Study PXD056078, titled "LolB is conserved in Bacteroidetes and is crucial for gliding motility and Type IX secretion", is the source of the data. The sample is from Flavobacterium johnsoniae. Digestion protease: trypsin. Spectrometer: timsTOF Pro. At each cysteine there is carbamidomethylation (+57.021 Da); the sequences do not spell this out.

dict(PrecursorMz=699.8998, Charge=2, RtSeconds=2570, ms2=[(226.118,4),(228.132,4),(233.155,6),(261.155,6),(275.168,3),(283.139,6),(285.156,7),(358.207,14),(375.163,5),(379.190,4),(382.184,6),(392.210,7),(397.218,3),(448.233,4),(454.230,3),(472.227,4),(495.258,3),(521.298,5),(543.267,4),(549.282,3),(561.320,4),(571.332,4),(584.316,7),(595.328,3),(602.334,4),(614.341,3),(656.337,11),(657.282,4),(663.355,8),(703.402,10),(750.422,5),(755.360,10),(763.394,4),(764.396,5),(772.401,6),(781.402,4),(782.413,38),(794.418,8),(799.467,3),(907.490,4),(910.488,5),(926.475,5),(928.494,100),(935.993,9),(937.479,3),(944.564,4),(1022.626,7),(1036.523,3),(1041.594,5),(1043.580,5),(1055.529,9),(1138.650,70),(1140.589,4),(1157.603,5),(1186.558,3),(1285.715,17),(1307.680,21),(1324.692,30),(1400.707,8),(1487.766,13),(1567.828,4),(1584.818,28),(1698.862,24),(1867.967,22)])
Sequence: IFPIPQTVIDQK
Confidence in the match: very high
Modified residues: none; Elemental formula: C66H107N15O18; Monoisotopic mass: 1397.7919 Da; Precursor mass error: -4.9 ppm; Backbone bonds with an ion: 6 of 11; Protein: Starch-binding associating with outer membrane (SAMN05444388_11244, A0A1M5TV85); Precursor neutral mass: 1397.785 Da
Annotated peaks: 261.155 b2, 275.168 y2, 358.207 b3, 521.298 y9++, 561.320 y10-NH3++, 703.402 y6, 910.488 y8-H2O, 928.494 y8, 1041.594 y9, 1138.650 y10, 1285.715 y11
Looks chimeric with: NLGINPYPANLFPVNHTSK/3 at m/z 699.37, with 228.132 b2, 285.156 b3, 782.413 y7, 1324.692 y12, 1487.766 y13, 1584.818 y14, 1698.862 y15